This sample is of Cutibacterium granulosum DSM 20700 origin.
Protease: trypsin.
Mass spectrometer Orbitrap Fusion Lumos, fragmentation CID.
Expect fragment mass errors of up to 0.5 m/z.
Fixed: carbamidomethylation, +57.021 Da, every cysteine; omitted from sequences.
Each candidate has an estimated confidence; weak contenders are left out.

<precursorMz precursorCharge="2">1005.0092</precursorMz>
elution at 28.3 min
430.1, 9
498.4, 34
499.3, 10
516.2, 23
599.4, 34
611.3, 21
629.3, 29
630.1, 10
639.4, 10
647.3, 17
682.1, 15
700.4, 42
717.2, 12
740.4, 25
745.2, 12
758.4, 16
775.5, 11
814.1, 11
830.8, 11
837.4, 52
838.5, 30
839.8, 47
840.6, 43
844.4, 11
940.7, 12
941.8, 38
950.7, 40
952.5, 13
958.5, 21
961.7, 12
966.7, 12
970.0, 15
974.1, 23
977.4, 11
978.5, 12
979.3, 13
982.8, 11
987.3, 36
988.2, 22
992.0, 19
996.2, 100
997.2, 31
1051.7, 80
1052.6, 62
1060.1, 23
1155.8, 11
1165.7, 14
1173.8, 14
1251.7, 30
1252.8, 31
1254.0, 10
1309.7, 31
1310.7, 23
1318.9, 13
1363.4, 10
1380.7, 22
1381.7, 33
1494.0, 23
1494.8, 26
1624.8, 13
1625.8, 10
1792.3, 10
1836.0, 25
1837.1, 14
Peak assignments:
* 498.4 = y4
* 516.2 = b6
* 599.4 = y5
* 611.3 = b7-18
* 629.3 = b7
* 630.1 = b7 isotope
* 700.4 = y6
* 740.4 = b8-18
* 758.4 = b8
* 837.4 = y7
* 838.5 = y7 isotope
* 839.8 = y15(2+)
* 940.7 = b10-18
* 950.7 = y8
* 958.5 = b10
* 996.2 = precursor-18(2+)
* 1051.7 = y9
* 1052.6 = y9 isotope
* 1251.7 = y11
* 1309.7 = b13
* 1310.7 = b13 isotope
* 1380.7 = y12
* 1494.0 = y13 or b15-18
* 1494.8 = b15-17
Best match: AGSDGKLESITLHTTGHER
Assignment confidence: 0.99
Modified residues: none | Formula: C83H137N27O31 | Monoisotopic mass: 2007.9974 Da | Termini: one end was not made by the enzyme | Residues whose order the peaks leave open: A1-D4, G5-K6, S9-I10, G16-R19